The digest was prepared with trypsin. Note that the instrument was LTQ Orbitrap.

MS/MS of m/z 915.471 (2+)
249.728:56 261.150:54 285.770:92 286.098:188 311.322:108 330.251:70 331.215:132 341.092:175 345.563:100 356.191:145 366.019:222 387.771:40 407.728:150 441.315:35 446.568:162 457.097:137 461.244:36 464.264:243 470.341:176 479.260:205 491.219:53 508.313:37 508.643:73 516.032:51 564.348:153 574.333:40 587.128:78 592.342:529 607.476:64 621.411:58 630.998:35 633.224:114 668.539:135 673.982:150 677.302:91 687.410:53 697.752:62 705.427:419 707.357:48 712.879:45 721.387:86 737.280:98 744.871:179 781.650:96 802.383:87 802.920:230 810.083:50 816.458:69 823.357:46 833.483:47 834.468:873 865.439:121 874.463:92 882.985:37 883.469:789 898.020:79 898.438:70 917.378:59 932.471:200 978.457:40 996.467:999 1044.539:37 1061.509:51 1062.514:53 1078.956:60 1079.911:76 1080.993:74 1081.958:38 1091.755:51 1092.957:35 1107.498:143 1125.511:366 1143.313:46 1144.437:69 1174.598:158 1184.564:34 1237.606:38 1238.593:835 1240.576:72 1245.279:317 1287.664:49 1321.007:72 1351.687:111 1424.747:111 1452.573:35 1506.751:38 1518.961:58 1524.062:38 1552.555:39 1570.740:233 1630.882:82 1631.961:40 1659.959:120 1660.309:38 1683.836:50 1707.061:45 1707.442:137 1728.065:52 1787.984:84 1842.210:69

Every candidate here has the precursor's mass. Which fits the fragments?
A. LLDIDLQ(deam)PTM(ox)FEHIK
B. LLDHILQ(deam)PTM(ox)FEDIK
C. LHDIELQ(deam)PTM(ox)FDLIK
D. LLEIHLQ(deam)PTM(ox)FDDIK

B: LLDHILQ(deam)PTM(ox)FEDIK. Matched b and y ions per candidate: 4 for A, 12 for B, 6 for C and 3 for D.

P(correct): 0.99
Ion assignments:
996.467 → y8
1125.511 → y9 +Q(deam)
1238.593 → y10 +L
1351.687 → y11 +I
744.871 → y12²⁺ +H
802.383 → y13²⁺ +D
479.260 → b4
592.342 → b5 +I
705.427 → b6 +L
834.468 → b7 +Q(deam)
1570.740 → b13
1683.836 → b14 +I
932.471 → y8-CH4SO
978.457 → y8-H2O
1061.509 → y9-CH4SO
1107.498 → y9-H2O
1174.598 → y10-CH4SO
461.244 → b4-H2O
574.333 → b5-H2O
687.410 → b6-H2O
816.458 → b7-H2O
1506.751 → b13-CH4SO
564.348 → a5
883.469 → precursor-CH4SO²⁺
737.280 → internal PTM(ox)FED
1062.514 → y9-CH4SO 13C